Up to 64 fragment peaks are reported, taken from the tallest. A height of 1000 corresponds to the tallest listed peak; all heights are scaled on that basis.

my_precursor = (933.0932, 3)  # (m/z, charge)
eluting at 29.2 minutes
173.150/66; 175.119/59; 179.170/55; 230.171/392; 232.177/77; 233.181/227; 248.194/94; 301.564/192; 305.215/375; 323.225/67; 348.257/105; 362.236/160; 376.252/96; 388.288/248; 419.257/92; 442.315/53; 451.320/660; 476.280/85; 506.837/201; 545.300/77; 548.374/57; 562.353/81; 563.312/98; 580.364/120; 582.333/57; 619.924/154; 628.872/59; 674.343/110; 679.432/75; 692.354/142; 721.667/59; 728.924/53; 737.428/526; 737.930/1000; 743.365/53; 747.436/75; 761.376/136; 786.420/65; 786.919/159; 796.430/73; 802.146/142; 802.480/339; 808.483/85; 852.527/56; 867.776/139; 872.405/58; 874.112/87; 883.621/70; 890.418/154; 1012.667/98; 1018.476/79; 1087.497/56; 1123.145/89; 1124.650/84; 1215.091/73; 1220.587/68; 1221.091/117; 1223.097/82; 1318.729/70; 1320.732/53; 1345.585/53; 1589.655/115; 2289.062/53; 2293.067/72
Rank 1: (+304.21)-GGGSES(+79.97)EQS(+79.97)EEEDEK(+304.21)K(+304.21), near certain, 99%
Molecular formula: C90[13C]21H182N22[15N]6O50P2; Monoisotopic mass: 2796.2561 Da; Protein match: AP-3 complex subunit beta-2 (Ap3b2, Q9JME5); Residues: 728-743
Fragment annotation: y1 = 451.320; cleaved tag = 305.215; y3++ = 506.837; b1 = 362.236; b7-H3PO4 = 890.418; b5 = 692.354; b6-H3PO4 = 761.376; b5-H2O = 674.343; b4 = 563.312; y3 = 1012.667; b2 = 419.257; b3 = 476.280; b8-H3PO4 = 1018.476; b4-H2O = 545.300; y2 = 883.621; y5++ = 628.872; y2++ = 442.315

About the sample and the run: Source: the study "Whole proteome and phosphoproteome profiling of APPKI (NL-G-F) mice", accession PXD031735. organism=Mus musculus. Sample conditions: material: brain. enzyme=trypsin. Note that the data were acquired on Q Exactive HF with HCD fragmentation.